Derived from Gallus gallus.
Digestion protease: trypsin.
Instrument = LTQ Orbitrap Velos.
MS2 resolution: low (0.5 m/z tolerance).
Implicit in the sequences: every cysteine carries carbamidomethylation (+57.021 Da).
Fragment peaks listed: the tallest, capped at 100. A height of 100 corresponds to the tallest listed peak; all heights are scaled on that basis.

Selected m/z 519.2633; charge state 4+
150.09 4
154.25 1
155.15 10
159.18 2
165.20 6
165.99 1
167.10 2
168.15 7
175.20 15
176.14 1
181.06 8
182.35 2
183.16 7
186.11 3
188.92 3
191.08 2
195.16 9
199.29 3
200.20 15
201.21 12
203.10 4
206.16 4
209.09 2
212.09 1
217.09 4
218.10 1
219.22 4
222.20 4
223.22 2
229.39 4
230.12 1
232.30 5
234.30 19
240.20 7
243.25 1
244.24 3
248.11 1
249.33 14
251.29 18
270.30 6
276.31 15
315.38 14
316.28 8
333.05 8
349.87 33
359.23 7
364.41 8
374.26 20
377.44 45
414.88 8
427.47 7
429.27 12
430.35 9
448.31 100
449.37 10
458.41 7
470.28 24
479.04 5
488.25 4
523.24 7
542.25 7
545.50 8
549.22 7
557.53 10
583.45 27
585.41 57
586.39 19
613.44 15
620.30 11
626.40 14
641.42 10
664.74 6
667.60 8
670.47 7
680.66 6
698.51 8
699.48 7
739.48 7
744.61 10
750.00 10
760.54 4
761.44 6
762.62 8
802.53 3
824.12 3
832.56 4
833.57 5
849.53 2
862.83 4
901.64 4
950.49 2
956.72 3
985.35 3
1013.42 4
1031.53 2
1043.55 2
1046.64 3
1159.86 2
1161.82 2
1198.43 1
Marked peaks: y1 175.20; y2 276.31; y3 377.44; y4 448.31; y5 585.41; y6 698.51; y6(2+) 349.87; y9 1043.55; b2 200.20; b4 429.27; b7 832.56; b15(2+) 849.53; b2-17 183.16; y4 iso1 449.37; y5 iso1 586.39
Peptide call: AKNDQFKQASEELHATTR
Confidence in the match: very strong, 99%
Mods: none | Calculated monoisotopic mass: 2073.0239 Da | Error: +0.1 ppm | Bonds covered: 10 of 17 | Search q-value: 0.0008 | Precursor neutral mass: 2073.024 Da | Order not shown by the fragments: A1-K2, N3-D4, Q5-K7, Q8-A9, S10-E12